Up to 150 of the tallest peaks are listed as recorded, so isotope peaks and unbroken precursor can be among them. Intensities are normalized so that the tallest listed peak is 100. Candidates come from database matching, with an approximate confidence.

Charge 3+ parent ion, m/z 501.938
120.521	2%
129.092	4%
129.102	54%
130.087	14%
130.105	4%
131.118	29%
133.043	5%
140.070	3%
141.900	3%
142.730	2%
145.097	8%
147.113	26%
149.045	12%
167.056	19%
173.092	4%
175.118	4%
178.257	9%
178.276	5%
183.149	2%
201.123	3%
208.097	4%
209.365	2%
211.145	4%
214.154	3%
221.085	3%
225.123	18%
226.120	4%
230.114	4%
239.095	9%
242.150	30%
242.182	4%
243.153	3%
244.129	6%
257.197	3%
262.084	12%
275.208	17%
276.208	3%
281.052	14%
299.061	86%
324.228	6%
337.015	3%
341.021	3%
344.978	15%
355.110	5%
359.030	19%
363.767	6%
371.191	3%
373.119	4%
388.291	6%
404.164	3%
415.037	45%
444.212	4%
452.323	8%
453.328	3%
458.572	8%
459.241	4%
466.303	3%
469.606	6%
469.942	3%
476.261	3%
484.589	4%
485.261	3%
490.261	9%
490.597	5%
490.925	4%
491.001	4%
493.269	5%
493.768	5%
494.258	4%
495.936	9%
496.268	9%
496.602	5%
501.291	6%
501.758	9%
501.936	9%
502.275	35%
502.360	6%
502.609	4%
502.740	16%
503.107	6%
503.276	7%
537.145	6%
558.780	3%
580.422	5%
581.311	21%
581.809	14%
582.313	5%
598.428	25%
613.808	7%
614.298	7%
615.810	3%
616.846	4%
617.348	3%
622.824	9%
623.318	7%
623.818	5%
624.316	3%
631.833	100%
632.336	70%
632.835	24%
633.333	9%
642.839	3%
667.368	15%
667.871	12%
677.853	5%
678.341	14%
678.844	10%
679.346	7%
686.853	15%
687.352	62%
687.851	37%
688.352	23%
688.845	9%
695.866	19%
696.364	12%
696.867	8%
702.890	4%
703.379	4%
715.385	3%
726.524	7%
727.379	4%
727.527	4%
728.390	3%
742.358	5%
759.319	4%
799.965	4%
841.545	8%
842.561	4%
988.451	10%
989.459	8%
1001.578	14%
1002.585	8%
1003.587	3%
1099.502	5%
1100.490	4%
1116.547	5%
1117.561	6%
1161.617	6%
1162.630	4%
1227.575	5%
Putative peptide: LQTC[+57.0215]C[+57.0215]DKPLLKK - confident, 99%
Calculated monoisotopic mass: 1502.7949 Da; Explained intensity: 51%; Cleavages seen: 10 of 11; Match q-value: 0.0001; Species: Mus musculus; Neutral mass: 1502.792 Da; Order taken from the database: P8-L9
Ions assigned:
631.833  y10^2
632.336  y10^2 isotope
687.352  y11-NH3^2
129.102  y1-H2O
687.851  y11-NH3^2 isotope
242.150  b2
147.113  y1
598.428  y5
632.835  y10^2 2nd isotope
688.352  y11-NH3^2 2nd isotope
581.311  y9^2
695.866  y11^2
225.123  b2-NH3
275.208  y2
686.853  y11-H2O^2
1001.578  y8
130.087  y1-NH3
581.809  y9^2 isotope
696.364  y11^2 isotope
501.936  precursor^3
495.936  precursor-H2O^3
496.268  precursor-H2O^3 isotope
633.333  y10^2 3rd isotope
622.824  y10-H2O^2
841.545  y7
1002.585  y8 isotope
696.867  y11^2 2nd isotope
452.323  internal KPLL
726.524  y6
324.228  internal PLL
537.145  internal TC[+57.0215]C[+57.0215]D
388.291  y3
363.767  y6^2
1161.617  y9
133.043  immonium C(cam)
496.602  precursor-H2O^3 2nd isotope
1099.502  b9-NH3
582.313  y9^2 2nd isotope
727.527  y6 isotope
130.105  y1-H2O isotope
1162.630  y9 isotope
214.154  a2
1003.587  y8 2nd isotope
453.328  internal KPLL isotope
243.153  b2 isotope
257.197  y2-H2O

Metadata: The sample was prepared from Mus musculus. Recorded for this sample: material: brain; time: adult; extract: 80S ribosome (monosome) proteins. Enzyme used for proteolysis: trypsin. How were the spectra acquired? On Orbitrap Fusion Lumos, using HCD.